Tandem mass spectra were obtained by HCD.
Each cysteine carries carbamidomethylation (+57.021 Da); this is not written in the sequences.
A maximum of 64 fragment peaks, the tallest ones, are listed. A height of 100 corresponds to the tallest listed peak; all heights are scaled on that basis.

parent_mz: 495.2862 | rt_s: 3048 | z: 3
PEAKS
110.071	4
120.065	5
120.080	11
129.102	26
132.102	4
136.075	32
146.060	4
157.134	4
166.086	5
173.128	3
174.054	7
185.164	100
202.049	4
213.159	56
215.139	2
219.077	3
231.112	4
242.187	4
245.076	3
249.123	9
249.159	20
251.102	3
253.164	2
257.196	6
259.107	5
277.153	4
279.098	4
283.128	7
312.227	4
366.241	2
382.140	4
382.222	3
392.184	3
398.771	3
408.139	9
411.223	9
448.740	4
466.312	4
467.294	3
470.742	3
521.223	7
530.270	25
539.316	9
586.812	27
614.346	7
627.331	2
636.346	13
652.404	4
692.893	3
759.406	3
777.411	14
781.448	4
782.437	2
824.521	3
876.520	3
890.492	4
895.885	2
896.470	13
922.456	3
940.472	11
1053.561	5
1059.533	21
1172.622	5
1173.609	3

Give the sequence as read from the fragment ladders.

The precursor at m/z 495.2862, charge 3+, has a neutral mass of 1482.837 Da.

y fragments, read from the C-terminus, starting with one water and one proton (19.018):
y1 120.065: +101.047 = T
y2 283.128: +163.063 = Y
y3 411.223: +128.095 = K
y4 539.316: +128.093 = K
y5 652.404: +113.088 = L/I
y6 781.448: +129.044 = E
y7 896.470: +115.022 = D
y8 1059.533: +163.063 = Y
y9 1172.622: +113.089 = L/I
Mass difference, last y ion to MH+: 311.22 = a gap that this step does not resolve

b ladder from the N-terminus, baseline proton = 1.007:
b2 213.159: +212.152 = a gap that fits L/I + V (order open)
b3 312.227: +99.068 = V

The steps fix <gap 212.152>VLYDELKKYT, where a mass stands for residues that they leave open. L stands for leucine or isoleucine, which have the same mass.

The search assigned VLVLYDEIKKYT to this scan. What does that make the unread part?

- VL: calculated 212.152, observed 212.152
Calculated mass 1482.833 Da; observed 1482.837 Da.

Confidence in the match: secure, 99%
Fragment ions:
120.07: y1+
283.13: y2+
411.22: y3+
539.32: y4+
652.40: y5+
781.45: y6+
896.47: y7+
448.74: y7++
1059.53: y8+
530.27: y8++
1172.62: y9+
586.81: y9++
636.35: y10++
692.89: y11++
213.16: b2+
312.23: b3+
382.22: y6-H2O++
185.16: a2+
242.19: IK internal
245.08: DE internal
249.16: LY-CO internal
251.10: YD-CO internal
257.20: KK internal
277.15: LY internal
279.10: YD internal
392.18: LYD internal
408.14: YDE internal
521.22: LYDE internal
136.08: imm(Y)